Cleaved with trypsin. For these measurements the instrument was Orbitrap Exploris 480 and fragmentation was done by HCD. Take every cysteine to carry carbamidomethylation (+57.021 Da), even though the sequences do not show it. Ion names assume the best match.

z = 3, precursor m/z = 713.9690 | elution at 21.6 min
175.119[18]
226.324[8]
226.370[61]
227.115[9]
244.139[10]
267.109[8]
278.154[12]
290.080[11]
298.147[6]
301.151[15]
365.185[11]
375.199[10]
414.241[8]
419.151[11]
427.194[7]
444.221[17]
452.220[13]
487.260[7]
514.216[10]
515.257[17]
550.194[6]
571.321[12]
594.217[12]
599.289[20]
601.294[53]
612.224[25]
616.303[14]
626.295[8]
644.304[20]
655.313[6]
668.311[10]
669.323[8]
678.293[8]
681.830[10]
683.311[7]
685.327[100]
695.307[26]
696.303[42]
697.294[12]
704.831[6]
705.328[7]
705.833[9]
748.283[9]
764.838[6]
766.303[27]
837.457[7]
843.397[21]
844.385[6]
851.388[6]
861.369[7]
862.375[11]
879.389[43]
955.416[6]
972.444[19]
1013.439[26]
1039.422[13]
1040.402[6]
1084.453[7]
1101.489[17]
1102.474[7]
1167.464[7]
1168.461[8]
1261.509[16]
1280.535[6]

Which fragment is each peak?
y(1) 175.119, y(3) 375.199, y(5) 601.294, y(5)++ 301.151, y(7) 843.397, y(8) 972.444, y(9) 1101.489, y(10) 1261.509, y(13)++ 764.838, b(2) 267.109, b(5) 612.224, b(7) 766.303, b(8) 879.389, b(9) 1039.422, b(10) 1168.461, y(8)-NH3 955.416, y(9)-NH3 1084.453, b(5)-H2O 594.217, b(7)-H2O 748.283, b(8)-H2O 861.369, a(8) 851.388

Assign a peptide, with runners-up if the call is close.
EHSEEPGICEEQNPEAER (confidence 0.99)

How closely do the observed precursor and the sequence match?
Referenced to the computed m/z of 713.9676, the error is +1.9 ppm.